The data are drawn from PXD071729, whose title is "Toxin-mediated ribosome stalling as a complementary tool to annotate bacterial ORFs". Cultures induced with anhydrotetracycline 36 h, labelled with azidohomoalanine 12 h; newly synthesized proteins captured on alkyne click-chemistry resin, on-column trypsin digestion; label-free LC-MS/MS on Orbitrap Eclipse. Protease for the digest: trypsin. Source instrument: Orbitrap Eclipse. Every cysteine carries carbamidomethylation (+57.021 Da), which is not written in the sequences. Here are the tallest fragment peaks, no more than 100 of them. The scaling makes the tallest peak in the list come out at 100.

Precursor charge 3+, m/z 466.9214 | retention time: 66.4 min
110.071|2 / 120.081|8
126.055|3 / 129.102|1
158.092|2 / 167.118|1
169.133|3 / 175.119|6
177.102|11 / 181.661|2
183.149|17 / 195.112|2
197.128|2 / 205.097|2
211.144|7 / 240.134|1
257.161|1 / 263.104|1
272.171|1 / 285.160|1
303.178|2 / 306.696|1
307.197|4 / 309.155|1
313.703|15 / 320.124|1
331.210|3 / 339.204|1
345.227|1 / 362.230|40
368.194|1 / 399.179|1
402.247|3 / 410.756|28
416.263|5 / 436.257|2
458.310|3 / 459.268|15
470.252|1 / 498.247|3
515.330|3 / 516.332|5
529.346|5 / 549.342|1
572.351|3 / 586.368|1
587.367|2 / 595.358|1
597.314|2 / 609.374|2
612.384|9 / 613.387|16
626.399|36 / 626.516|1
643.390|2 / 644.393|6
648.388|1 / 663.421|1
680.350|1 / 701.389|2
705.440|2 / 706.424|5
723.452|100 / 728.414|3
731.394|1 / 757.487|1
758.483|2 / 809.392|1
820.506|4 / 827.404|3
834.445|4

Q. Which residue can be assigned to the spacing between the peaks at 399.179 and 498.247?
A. It works out to 99.068, which fits valine (V) (residue mass 99.068).

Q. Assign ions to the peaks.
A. y1 175.119, y3 331.210, y4 402.247, y5 459.268, y6 572.351, y7 701.389, b2 205.097, b4 399.179, b5 498.247, b6 597.314, b8 827.404, y1-NH3 158.092, y2-NH3 257.161, b7-H2O 680.350, b8-H2O 809.392, a2 177.102, a5 470.252, Imm-H 110.071, Imm-F 120.081

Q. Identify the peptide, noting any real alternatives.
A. FGHGVVTELGAGVR, probability 99%
Probable second peptide in the scan: LPPPAAVLR [z=2] - b2 211.144, y4 458.310, y5 529.346, y6 626.399, y7 723.452, y8 820.506